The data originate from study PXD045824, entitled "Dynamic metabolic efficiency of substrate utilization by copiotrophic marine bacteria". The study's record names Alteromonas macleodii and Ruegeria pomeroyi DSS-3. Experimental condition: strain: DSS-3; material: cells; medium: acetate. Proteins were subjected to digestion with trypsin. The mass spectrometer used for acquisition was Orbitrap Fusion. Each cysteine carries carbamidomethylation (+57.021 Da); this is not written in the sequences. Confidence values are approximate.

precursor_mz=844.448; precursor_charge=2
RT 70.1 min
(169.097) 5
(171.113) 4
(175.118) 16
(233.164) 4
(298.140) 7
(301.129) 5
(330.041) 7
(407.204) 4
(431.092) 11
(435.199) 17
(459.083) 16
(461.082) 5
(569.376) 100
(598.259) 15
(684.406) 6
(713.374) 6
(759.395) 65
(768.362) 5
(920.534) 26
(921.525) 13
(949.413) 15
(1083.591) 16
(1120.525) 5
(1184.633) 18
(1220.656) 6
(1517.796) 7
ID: AVPAEHYHVDPILAR
Match probability: 99%
Monoisotopic mass: 1686.8842 Da
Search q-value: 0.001
From protein: Citrate synthase (gltA, Q5LRH1)
Location: 206-220
Taxon: Ruegeria pomeroyi
Neutral mass: 1686.881 Da
Specificity: one end was not made by the enzyme
Interpreted peaks:
* 175.118 = y1 +R
* 569.376 = y5
* 684.406 = y6 +D
* 920.534 = y8 +HV
* 1083.591 = y9 +Y
* 1220.656 = y10 +H
* 1517.796 = y13 +PAE
* 759.395 = y13 2+
* 171.113 = b2 +AV
* 768.362 = b7
* 169.097 = internal PA
* 298.140 = internal PAE
* 301.129 = internal HY
* 435.199 = internal PAEH
* 598.259 = internal PAEHY